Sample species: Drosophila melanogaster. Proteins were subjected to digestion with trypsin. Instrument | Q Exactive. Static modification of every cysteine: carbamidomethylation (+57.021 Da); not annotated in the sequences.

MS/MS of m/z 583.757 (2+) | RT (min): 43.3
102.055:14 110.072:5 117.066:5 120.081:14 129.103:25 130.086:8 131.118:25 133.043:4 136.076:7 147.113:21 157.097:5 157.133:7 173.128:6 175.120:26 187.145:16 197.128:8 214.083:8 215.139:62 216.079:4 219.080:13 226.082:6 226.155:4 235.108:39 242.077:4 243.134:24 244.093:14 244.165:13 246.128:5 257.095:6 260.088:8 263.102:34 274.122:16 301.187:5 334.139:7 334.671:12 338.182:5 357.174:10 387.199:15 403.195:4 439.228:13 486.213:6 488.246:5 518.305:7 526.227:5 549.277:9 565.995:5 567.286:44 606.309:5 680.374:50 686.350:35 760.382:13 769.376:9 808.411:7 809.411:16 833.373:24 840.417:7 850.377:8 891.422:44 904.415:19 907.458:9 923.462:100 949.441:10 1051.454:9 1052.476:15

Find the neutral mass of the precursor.
From (m/z − 1.00728) × 2 we get 1165.499 Da.

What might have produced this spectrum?
DFAM[+15.9949]TPTPDR, probability 90%

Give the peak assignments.
y5-H2O at 567.286; a2 at 235.108; y6 at 686.350; b2 at 263.102; y1 at 175.120; y7 at 833.373; y8 at 904.415; y3 at 387.199; imm(F) at 120.081; y6-H2O++ at 334.671; b3 at 334.139; y8-CH4SO at 840.417; y4 at 488.246

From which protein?
Dynein heavy chain at 62B (Dhc62B, Q7KVA7), residues 1629 to 1638.

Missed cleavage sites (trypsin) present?
Missed cleavages: none.

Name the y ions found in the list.
y1, y3, y4, y6, y7 and y8.